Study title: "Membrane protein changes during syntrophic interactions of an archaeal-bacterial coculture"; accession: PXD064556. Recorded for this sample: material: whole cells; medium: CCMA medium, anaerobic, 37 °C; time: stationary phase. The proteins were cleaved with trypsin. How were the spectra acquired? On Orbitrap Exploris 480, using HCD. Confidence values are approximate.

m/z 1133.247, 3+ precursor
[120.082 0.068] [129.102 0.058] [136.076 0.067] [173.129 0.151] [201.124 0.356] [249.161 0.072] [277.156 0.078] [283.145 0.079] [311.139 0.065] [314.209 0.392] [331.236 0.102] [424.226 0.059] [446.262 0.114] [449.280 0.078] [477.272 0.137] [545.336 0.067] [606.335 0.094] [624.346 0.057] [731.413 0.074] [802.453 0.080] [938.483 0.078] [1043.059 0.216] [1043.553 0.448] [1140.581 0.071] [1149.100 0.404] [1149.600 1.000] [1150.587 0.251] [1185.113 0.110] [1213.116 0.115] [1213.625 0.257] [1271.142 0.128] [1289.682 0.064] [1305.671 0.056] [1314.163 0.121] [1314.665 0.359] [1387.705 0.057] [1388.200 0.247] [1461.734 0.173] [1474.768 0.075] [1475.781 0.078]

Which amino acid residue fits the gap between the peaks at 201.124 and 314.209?
Taking the difference yields 113.085, in agreement with leucine or isoleucine (L/I), residue mass 113.084.

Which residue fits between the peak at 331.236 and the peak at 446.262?
Measured gap 115.026 versus residue mass 115.027: a match to aspartate (D).

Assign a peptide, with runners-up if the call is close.
1) TVLYFFSDGAPDPISEALNATEEKAWVDALK, probable

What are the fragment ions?
- 120.082: imm(F)
- 129.102: y(1)-H2O
- 136.076: imm(Y)
- 173.129: a(2)
- 201.124: b(2)
- 249.161: LY-CO internal
- 277.156: LY internal
- 283.145: YF-CO internal
- 311.139: YF internal
- 314.209: b(3)
- 331.236: y(3)
- 424.226: LYF internal
- 446.262: y(4)
- 449.280: a(4)
- 477.272: b(4)
- 545.336: y(5)
- 606.335: b(5)-H2O
- 624.346: b(5)
- 731.413: y(6)
- 802.453: y(7)
- 1043.059: y(19) 2+
- 1043.553: y(19) 2+ M+1
- 1140.581: y(21)-NH3 2+
- 1149.100: y(21) 2+
- 1149.600: y(21) 2+ M+1
- 1213.116: y(23) 2+
- 1213.625: y(23) 2+ M+1
- 1289.682: y(11)
- 1314.163: y(25) 2+
- 1314.665: y(25) 2+ M+1
- 1387.705: y(26) 2+
- 1474.768: y(13)
- 1475.781: y(13) M+1

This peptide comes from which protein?
Hemolysin-type calcium-binding repeat protein (DVU_1012, Q72DB7, Nitratidesulfovibrio vulgaris), residues 2352 to 2382.

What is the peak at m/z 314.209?
The signal at m/z 314.209 is annotated b(3): the first 3 residues (TVL), charge 1+.

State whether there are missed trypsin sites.
Missed cleavages: 1; C-terminal to K24.